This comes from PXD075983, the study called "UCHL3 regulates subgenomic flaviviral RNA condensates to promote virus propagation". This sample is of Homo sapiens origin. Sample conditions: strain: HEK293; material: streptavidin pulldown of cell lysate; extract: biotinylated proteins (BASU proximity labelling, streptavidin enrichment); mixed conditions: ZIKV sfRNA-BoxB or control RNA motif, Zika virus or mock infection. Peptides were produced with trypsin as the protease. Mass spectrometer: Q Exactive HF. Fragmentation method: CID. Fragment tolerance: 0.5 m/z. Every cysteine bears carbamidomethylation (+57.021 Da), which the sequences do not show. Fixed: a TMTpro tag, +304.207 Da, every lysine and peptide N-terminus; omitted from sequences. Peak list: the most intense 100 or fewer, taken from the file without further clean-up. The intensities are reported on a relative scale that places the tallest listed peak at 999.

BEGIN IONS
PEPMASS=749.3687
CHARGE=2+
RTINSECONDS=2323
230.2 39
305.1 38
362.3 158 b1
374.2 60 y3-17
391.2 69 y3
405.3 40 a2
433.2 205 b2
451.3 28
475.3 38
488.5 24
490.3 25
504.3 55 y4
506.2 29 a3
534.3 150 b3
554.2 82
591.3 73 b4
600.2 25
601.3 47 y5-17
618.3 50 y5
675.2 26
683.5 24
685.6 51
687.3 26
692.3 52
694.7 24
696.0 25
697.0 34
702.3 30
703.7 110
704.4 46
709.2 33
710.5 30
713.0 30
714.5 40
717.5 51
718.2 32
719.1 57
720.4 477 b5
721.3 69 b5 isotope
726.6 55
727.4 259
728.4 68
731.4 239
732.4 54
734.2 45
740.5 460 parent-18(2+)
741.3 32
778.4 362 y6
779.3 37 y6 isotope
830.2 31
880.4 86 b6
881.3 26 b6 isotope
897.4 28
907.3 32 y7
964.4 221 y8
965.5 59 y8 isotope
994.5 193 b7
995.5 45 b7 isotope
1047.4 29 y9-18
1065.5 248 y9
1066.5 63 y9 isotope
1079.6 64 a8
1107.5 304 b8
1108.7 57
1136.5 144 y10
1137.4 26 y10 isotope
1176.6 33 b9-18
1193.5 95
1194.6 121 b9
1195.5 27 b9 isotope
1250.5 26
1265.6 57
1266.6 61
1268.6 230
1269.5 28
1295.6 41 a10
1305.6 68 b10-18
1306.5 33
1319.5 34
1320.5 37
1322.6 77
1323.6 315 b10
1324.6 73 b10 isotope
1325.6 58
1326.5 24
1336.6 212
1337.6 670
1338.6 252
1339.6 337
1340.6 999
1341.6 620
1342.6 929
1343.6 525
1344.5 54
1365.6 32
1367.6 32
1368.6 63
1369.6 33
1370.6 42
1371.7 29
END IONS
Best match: GATGECNISER
How sure: 0.99
Not ruled out: none
Formula: C53[13C]7H101N17[15N]2O23S | Mass error: +1.0 ppm | Explained intensity: 38% | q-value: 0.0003 | Protein: BTB/POZ domain-containing protein KCTD3 (KCTD3, Q9Y597) | Position in protein: 699-709 | Organism: Homo sapiens | Neutral mass: 1496.723 Da | Residues whose order the peaks leave open: none